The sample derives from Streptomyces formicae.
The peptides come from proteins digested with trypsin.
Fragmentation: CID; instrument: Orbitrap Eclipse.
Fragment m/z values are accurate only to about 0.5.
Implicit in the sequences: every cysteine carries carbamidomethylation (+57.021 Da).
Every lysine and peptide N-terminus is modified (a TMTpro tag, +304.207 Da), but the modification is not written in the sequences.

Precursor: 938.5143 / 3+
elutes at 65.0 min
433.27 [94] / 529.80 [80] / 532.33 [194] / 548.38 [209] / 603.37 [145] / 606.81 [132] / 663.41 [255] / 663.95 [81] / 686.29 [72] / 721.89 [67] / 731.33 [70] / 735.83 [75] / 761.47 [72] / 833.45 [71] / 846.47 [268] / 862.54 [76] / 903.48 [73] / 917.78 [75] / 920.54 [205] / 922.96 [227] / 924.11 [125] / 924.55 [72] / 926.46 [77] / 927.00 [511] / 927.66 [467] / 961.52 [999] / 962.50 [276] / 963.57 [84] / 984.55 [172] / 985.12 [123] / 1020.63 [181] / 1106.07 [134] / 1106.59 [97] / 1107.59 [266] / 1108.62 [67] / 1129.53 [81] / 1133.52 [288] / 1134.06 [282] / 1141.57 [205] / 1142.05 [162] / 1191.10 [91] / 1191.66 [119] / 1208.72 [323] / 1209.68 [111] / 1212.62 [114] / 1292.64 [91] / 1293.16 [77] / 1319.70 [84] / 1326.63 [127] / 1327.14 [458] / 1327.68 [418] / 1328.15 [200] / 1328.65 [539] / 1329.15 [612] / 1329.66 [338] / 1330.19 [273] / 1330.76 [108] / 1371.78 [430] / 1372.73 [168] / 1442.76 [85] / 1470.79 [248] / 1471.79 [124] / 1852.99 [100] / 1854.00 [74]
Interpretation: GAVAGADDPATIVYTSGTTGRPK, 99%
Molecular formula: C110[13C]14H203N29[15N]4O40
Monoisotopic mass: 2812.5216 Da
Bonds covered: 17 of 22
From protein: Acyl-CoA synthetase (KY5_2116, A0A291Q6R7)
Taxon: Streptomyces formicae
Annotation: 433.27 is b(2), 529.80 is b(9)²⁺, 532.33 is b(3), 548.38 is y(2), 603.37 is b(4), 606.81 is b(11)-H2O²⁺, 663.41 is b(12)-H2O²⁺, 686.29 is y(10)²⁺, 721.89 is b(13)²⁺, 731.33 is b(6), 735.83 is y(11)²⁺, 761.47 is y(4), 846.47 is b(7), 862.54 is y(5), 926.46 is b(17)²⁺, 927.00 is y(15)²⁺, 961.52 is b(8), 962.50 is b(8)+i, 963.57 is y(6), 984.55 is y(16)²⁺, 1020.63 is y(7), 1106.07 is y(19)²⁺, 1107.59 is y(8), 1108.62 is y(8)+i, 1129.53 is b(10), 1133.52 is b(21)²⁺, 1141.57 is y(20)²⁺, 1191.10 is y(21)²⁺, 1208.72 is y(9), 1209.68 is y(9)+i, 1212.62 is b(11)-H2O, 1371.78 is y(10), 1372.73 is y(10)+i, 1442.76 is b(13), 1470.79 is y(11), 1471.79 is y(11)+i, 1852.99 is y(15), 1854.00 is y(15)+i